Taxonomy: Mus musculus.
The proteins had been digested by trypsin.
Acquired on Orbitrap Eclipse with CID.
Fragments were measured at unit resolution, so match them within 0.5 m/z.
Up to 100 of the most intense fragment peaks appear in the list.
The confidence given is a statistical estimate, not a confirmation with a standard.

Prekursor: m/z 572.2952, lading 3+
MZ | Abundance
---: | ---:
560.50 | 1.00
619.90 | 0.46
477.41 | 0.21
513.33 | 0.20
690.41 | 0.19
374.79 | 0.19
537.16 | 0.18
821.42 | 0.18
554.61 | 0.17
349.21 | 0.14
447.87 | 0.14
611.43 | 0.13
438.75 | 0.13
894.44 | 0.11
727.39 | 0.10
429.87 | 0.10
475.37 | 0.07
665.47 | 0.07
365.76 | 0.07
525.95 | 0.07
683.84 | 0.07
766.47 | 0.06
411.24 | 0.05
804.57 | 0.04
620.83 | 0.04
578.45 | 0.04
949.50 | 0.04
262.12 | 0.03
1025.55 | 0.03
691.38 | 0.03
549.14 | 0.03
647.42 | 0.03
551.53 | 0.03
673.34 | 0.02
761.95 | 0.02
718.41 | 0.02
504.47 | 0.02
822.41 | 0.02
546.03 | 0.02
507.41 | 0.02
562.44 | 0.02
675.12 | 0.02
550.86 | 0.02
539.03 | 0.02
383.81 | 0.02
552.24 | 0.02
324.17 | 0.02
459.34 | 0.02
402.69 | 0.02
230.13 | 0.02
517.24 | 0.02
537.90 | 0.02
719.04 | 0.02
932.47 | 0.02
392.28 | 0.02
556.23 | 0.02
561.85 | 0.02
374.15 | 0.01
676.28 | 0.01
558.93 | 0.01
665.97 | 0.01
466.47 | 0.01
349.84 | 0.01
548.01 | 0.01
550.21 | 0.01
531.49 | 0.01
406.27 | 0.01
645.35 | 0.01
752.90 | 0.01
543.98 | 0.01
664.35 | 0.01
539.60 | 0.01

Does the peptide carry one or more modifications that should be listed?
Yes. Modification(s): a TMTpro tag on the N-terminus.

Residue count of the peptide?
The peptide has 13 residues.

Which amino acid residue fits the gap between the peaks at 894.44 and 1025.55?
For a gap of 131.11, the match is methionine (M), with residue mass 131.04.

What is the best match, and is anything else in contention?
(+304.21)-TTASTQMNVQSSR
Reliability: 0.99
Next best: n/a

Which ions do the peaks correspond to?
ion	m/z
y2	262.12
y3	349.21
y7 2+	411.24
b6-H2O 2+	438.75
b6 2+	447.87
y8 2+	475.37
y4	477.41
b7-H2O 2+	504.47
b2	507.41
b7 2+	513.33
y9 2+	525.95
y10-H2O 2+ or b3-H2O	560.50
b3	578.45
b9 2+	619.90
b4-H2O	647.42
b4	665.47
y6-NH3	673.34
b10 2+	683.84
y6	690.41
y6 isotope	691.38
b11-H2O 2+	718.41
b11 2+	727.39
b12-H2O 2+	761.95
b5	766.47
y7	821.42
y7 isotope	822.41
b6	894.44
y8	949.50
b7	1025.55

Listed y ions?
y2, y3, y4, y6, y7, y8 and y9.

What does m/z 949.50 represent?
The ion y8 gives the peak at m/z 949.50; it corresponds to the last 8 residues (QMNVQSSR), charge 1+.

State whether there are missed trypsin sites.
The peptide contains none.

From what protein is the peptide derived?
Kinesin-like protein KIF21A (Kif21a, Q9QXL2), residues 213 to 225; number of other genes with the same peptide: 1.